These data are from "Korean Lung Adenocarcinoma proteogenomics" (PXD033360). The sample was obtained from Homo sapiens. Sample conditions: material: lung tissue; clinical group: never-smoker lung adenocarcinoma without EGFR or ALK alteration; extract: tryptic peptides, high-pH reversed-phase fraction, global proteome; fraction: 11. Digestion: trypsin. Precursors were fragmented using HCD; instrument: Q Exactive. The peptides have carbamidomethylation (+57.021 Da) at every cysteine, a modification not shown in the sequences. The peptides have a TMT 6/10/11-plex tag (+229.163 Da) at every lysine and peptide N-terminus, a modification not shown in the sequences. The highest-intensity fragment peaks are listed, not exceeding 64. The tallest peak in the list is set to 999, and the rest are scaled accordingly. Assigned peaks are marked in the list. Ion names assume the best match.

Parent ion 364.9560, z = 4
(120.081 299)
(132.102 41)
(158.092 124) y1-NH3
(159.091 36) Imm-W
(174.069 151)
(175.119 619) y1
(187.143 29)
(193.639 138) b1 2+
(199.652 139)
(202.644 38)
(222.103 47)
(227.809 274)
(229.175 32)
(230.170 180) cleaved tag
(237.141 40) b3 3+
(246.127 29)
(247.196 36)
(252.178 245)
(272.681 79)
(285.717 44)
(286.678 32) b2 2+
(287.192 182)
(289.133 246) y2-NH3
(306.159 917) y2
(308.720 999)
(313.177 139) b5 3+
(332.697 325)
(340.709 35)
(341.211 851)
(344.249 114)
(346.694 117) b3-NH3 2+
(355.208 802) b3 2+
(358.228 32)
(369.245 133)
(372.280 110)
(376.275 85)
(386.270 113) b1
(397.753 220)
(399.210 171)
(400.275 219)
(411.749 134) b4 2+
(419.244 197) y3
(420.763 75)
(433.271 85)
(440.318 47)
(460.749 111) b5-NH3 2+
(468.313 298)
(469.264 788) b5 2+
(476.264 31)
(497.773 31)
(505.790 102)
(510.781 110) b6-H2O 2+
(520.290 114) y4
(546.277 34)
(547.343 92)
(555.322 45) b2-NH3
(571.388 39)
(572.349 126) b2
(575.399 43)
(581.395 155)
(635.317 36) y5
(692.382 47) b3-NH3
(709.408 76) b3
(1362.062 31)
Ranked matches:
1. RWHIDTIMR (0.99)
Theoretical neutral mass: 1455.7972 Da
Mass error: -1.6 ppm
Bond coverage: 8 of 8
Source protein: AP-1 complex subunit gamma-1 (AP1G1, O43747)
Protein positions: 416-424
Neutral mass: 1455.795 Da